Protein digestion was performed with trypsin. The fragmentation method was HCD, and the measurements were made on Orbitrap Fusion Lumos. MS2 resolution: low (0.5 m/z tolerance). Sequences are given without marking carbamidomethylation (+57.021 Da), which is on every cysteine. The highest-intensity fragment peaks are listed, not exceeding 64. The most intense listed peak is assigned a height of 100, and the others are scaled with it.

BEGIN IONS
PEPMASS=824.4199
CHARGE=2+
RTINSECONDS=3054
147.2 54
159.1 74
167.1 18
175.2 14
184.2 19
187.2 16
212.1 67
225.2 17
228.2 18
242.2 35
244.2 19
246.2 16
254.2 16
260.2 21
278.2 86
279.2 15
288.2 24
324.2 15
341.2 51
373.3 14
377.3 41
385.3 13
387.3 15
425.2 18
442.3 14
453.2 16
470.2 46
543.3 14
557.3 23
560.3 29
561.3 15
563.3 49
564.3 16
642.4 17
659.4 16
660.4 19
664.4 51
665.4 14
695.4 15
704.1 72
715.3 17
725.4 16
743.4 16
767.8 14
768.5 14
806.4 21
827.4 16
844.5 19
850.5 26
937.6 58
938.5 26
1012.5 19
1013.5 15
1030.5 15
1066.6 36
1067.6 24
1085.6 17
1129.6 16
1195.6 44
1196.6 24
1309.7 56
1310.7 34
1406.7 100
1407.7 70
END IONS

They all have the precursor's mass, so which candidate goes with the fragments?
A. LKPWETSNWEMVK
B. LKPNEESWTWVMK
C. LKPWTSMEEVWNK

Answer: B

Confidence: very strong
Labelled peaks:
  147.2 y1
  159.1 imm. W
  225.2 b2-NH3
  242.2 b2
  260.2 y2-H2O
  278.2 y2
  377.3 y3
  563.3 y4
  564.3 y4 M+1
  664.4 y5
  665.4 y5 M+1
  704.1 y11++
  850.5 y6
  937.6 y7
  938.5 y7 M+1
  1066.6 y8
  1085.6 b9
  1195.6 y9
  1196.6 y9 M+1
  1309.7 y10
  1310.7 y10 M+1
  1406.7 y11
  1407.7 y11 M+1